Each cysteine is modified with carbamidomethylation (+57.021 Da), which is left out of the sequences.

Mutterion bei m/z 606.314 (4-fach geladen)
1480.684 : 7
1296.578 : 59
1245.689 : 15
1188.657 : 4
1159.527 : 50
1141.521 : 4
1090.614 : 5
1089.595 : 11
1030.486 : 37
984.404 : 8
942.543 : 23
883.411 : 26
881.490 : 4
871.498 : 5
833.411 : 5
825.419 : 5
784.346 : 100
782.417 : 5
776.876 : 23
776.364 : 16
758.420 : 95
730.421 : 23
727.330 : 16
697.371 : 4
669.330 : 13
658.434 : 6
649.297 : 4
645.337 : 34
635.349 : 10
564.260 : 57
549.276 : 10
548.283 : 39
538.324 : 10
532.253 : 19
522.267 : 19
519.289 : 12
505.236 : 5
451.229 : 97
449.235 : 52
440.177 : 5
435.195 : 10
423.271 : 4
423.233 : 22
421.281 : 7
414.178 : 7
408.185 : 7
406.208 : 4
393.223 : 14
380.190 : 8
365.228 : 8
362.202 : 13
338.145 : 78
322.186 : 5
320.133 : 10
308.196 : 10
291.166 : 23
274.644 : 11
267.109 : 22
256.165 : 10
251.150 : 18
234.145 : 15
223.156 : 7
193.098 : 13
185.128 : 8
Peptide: AEHLPPLIAAIHEFVGYDSAGSK [0.99]
Modified residues: none | Formula: C111H168N28O33 | Monoisotopic mass: 2421.2329 Da | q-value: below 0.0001 | From protein: [acyl-carrier-protein] S-malonyltransferase (SMACR_06184, A0A8S8ZVA3) | Position in protein: 208-230 | Protein's organism: Sordaria macrospora | Measured neutral mass: 2421.227 Da | Residues whose order the peaks leave open: A1-H3, A10-I11, S22-K23
Peak annotations: 185.128 (internal IA), 223.156 (internal HL-CO), 234.145 (y2), 251.150 (internal HL), 256.165 (internal IAA), 267.109 (internal EH), 274.644 (b5^2), 291.166 (y3), 308.196 (internal LPP), 320.133 (b3-H2O), 322.186 (internal AIH), 338.145 (b3), 362.202 (y4), 380.190 (internal EHL), 393.223 (internal AAIH), 414.178 (internal HEF), 421.281 (internal LPPL), 423.233 (a4), 449.235 (y5), 451.229 (b4), 548.283 (b5), 564.260 (y6), 645.337 (b6), 727.330 (y7), 730.421 (a7), 758.420 (b7), 776.364 (y15^2), 784.346 (y8), 871.498 (b8), 883.411 (y9), 942.543 (b9), 1030.486 (y10), 1141.521 (y11-H2O), 1159.527 (y11), 1245.689 (b12-H2O), 1296.578 (y12), 1480.684 (y14)

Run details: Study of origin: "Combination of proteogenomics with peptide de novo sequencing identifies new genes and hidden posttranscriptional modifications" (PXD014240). The specimen is from Sordaria macrospora. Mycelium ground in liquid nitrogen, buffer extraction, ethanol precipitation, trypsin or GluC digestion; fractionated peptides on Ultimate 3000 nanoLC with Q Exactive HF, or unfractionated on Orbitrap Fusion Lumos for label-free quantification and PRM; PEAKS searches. Experimental condition: strain: R19027 (wild type); genotype: wild type; genome: PRJNA391581; material: mycelium; time: 7 days; medium: BMM liquid medium; method: trypsin digestion, pH 8. The protease used was trypsin.